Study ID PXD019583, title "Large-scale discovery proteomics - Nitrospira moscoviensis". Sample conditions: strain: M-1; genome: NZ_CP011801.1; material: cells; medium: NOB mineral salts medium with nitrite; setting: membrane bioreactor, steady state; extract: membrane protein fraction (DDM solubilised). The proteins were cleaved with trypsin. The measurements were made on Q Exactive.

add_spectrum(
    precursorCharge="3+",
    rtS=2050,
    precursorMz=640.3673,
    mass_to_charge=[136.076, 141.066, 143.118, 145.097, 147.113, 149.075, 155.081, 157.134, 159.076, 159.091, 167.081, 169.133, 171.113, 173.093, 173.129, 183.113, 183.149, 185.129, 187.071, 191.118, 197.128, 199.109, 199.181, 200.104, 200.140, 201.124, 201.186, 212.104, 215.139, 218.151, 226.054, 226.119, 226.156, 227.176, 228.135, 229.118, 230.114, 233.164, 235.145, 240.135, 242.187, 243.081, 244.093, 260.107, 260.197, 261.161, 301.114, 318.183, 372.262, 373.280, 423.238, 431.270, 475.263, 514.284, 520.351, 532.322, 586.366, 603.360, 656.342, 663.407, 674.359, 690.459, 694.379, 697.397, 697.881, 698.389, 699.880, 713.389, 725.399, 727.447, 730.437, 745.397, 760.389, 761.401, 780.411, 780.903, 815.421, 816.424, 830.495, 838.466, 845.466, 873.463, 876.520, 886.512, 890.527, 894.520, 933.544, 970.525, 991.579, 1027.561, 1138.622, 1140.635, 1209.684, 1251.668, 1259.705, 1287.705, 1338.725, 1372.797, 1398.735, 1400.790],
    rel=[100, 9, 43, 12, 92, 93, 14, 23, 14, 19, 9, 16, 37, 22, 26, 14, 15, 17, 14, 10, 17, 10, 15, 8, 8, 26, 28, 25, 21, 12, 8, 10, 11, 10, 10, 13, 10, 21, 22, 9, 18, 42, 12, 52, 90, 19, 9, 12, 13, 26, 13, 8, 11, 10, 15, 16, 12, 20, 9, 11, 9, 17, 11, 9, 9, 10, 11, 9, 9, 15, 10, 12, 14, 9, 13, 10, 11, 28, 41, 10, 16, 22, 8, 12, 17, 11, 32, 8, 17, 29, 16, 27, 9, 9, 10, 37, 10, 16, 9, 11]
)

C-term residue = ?
K, that is, lysine.

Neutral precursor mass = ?
The value is 1918.080 Da, the product of (m/z − 1.00728) and 3.

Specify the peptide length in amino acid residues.
Length: 18 residues.

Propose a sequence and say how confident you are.
* MQSLSRGLLGGEGLFILK - 99%

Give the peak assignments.
147.113 = y_1; 228.135 = internal LGG; 242.187 = y_2-18; 243.081 = b_2-17; 244.093 = internal GGE; 260.107 = b_2; 260.197 = y_2; 301.114 = internal GGEG; 318.183 = internal GLF; 373.280 = y_3; 431.270 = internal GLFI; 520.351 = y_4; 690.459 = y_6; 730.437 = y_14^2; 830.495 = y_16^2; 845.466 = a_8; 873.463 = b_8; 876.520 = y_8; 894.520 = y_17^2; 933.544 = y_9
Further peaks fit a co-eluting peptide: VAAGTALEAFTGAVTSSLKK, charge 3, m/z 641.36; its peaks: 171.113 = b_2; 663.407 = y_6; 713.389 = b_8; 890.527 = y_9; 991.579 = y_10; 1209.684 = y_12; 1338.725 = y_13